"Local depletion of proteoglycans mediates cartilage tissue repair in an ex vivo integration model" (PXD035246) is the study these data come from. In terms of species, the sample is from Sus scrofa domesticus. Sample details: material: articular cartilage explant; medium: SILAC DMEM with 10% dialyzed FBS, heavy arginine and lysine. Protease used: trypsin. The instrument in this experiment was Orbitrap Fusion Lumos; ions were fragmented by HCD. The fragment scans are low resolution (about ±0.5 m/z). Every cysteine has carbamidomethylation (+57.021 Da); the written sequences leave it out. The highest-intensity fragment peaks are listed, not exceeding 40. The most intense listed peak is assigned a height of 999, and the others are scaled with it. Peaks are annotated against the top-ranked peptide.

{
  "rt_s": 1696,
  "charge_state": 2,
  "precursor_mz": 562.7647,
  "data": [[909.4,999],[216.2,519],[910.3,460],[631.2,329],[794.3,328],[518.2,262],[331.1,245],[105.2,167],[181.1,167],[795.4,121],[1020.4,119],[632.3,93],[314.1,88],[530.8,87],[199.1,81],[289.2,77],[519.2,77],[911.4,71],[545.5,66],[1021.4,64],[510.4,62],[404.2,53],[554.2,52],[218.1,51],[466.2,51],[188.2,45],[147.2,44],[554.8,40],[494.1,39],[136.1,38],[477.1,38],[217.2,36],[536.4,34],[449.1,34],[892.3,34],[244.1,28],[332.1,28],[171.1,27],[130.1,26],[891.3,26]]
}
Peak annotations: y(1)-17 at 130.1 | imm. Y at 136.1 | y(1) at 147.2 | a(2) at 188.2 | b(2)-17 at 199.1 | b(2) at 216.2 | y(2) at 218.1 | y(3) at 289.2 | b(3)-17 at 314.1 | b(3) at 331.1 | y(4) at 404.2 | a(4) at 466.2 | b(4)-17 at 477.1 | b(4) at 494.1 | y(5) at 518.2 | y(6) at 631.2 | y(6)+i at 632.3 | y(7) at 794.3 | y(7)+i at 795.4 | y(8)-18 at 891.3 | y(8)-17 at 892.3 | y(8) at 909.4 | y(8)+i at 910.3 | y(9)-17 at 1020.4 | y(9)-17+i at 1021.4
Possible sequences: {"SQDYINDAAK": "99%"}
Modifications: none | Formula: C47H73N13O19 | Monoisotopic mass: 1123.5146 Da | Precursor error: +0.2 ppm | Bonds covered: 8 of 9 | Source protein: Matrilin-1 (MATN1, A0A4X1SK61) | Species: Sus scrofa | Neutral mass: 1123.515 Da | Stretches of unproven order: S1-Q2